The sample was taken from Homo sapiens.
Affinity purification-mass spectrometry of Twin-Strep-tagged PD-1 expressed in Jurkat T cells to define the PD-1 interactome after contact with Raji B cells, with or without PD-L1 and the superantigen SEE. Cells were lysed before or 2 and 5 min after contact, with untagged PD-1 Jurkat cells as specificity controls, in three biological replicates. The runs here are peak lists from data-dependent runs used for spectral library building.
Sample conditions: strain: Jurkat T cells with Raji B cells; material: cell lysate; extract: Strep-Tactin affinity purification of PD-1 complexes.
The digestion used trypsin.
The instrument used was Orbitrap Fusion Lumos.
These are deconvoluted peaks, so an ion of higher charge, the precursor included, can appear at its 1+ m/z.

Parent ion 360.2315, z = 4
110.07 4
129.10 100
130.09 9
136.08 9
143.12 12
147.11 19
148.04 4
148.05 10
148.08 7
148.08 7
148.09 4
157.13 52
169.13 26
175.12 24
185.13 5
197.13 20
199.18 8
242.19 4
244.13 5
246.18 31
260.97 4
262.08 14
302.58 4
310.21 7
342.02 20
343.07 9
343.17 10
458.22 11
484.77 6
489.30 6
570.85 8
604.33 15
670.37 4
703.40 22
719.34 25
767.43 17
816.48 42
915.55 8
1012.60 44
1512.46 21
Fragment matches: 147.11 (y1), 246.18 (y2), 489.30 (y4), 604.33 (y5), 703.40 (y6), 816.48 (y7), 915.55 (y8), 1012.60 (y9), 570.85 (y10^2), 185.13 (b2), 129.10 (y1-18), 130.09 (y1-17), 157.13 (a2), 310.21 (internal PVI), 458.22 (internal VDKD)
Assignment: AIIKPVIVDKDVK
How sure: 0.99
Calculated mass: 1436.8967 Da | Precursor error: +0.2 ppm | Matched intensity: 58% | Backbone bonds with an ion: 10 of 12 | Source protein: Leucine zipper protein 1 (LUZP1, Q86V48) | Neutral mass: 1436.897 Da | Stretches of unproven order: A1-I2, K10-D11